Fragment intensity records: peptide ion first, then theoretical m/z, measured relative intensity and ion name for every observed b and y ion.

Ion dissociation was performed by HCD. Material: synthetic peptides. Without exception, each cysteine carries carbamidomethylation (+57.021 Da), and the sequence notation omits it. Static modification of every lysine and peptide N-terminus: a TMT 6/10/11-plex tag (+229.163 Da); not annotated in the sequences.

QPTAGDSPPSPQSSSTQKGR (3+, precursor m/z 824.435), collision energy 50
[175.12,13] [y1]
[232.14,6] [y2]
[358.23,100] [b1]
[359.23,15] [y4 2+]
[455.28,6] [b2]
[556.33,19] [b3]
[589.40,3] [y3]
[627.37,12] [b4]
[684.39,7] [b5]
[717.46,3] [y4]
[799.41,38] [b6]
[818.50,2] [y5]
[886.45,13] [b7]
[905.54,4] [y6]
[992.57,5] [y7]
[1079.60,6] [y8]
[1304.71,7] [y10]
[1391.74,3] [y11]
[1488.80,4] [y12]

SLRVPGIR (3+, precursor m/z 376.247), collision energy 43
[175.12,97] [y1]
[221.64,8] [y4 2+]
[271.18,12] [y5 2+]
[288.20,8] [y2]
[293.70,52] [b3 2+]
[317.20,100] [b1]
[343.23,3] [b4 2+]
[345.22,34] [y3]
[349.23,3] [y6 2+]
[391.76,5] [b5 2+]
[405.77,3] [y7 2+]
[420.27,7] [b6 2+]
[430.29,42] [b2]
[442.28,90] [y4]
[586.39,1] [b3]

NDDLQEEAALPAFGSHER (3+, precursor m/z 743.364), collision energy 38
[175.12,13] [y1]
[304.16,4] [y2]
[366.67,4] [y6 2+]
[402.19,2] [y7 2+]
[441.22,4] [y3]
[450.72,15] [y8 2+]
[459.24,8] [b2]
[507.26,1] [y9 2+]
[528.25,5] [y4]
[574.27,66] [b3]
[585.27,14] [y5]
[687.35,60] [b4]
[732.34,18] [y6]
[803.38,15] [y7]
[815.41,53] [b5]
[900.43,100] [y8]
[944.45,22] [b6]
[1013.52,8] [y9]
[1073.49,11] [b7]
[1084.55,8] [y10]
[1144.53,11] [b8]
[1155.59,4] [y11]
[1215.57,12] [b9]
[1284.63,1] [y12]
[1328.65,2] [b10]

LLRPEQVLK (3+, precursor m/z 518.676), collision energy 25
[306.72,44] [b3 2+]
[343.25,18] [b1]
[376.28,51] [y1]
[419.77,100] [b5 2+]
[456.34,13] [b2]
[471.79,18] [y6 2+]
[483.80,15] [b6 2+]
[489.36,97] [y2]
[588.43,44] [y3]
[589.88,33] [b8 2+]
[606.39,18] [y8 2+]
[716.49,38] [y4]
[942.58,18] [y6]

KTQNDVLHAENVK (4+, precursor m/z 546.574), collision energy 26
[294.22,3] [b1 2+]
[295.20,3] [y3 2+]
[359.72,2] [y4 2+]
[376.28,44] [y1]
[395.24,6] [y5 2+]
[463.77,23] [y6 2+]
[465.61,82] [b8 3+]
[475.34,23] [y2]
[489.29,52] [b9 3+]
[520.31,2] [y7 2+]
[523.31,47] [b5 2+]
[532.30,82] [b10 3+]
[569.84,11] [y8 2+]
[570.32,64] [b11 3+]
[572.84,28] [b6 2+]
[589.39,49] [y3]
[603.34,26] [b12 3+]
[629.38,100] [b7 2+]
[697.91,28] [b8 2+]
[718.43,45] [y4]
[733.43,3] [b9 2+]
[789.47,32] [y5]
[798.93,2] [y12 2+]
[926.53,2] [y6]
[1257.76,2] [b7]

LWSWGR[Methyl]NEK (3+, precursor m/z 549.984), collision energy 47
[343.25,100] [b1]
[376.28,61] [y1]
[423.75,3] [y5 2+]
[505.32,30] [y2]
[515.30,27] [b6 2+]
[516.79,3] [y6 2+]
[529.33,42] [b2]
[560.31,6] [y7 2+]
[616.37,51] [b3]
[619.36,43] [y3]
[653.35,6] [y8 2+]
[802.44,4] [b4]
[859.47,9] [b5]

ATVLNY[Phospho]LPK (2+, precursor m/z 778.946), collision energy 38
[301.21,28] [b1]
[376.28,14] [y1]
[402.26,36] [b2]
[473.33,100] [y2]
[501.32,32] [b3]
[586.41,11] [y3]
[614.41,15] [b4]
[728.45,13] [b5]
[829.44,3] [y4]
[943.49,6] [y5]
[971.48,8] [b6]
[1056.57,7] [y6]
[1084.56,6] [b7]
[1155.64,1] [y7]
[1256.69,2] [y8]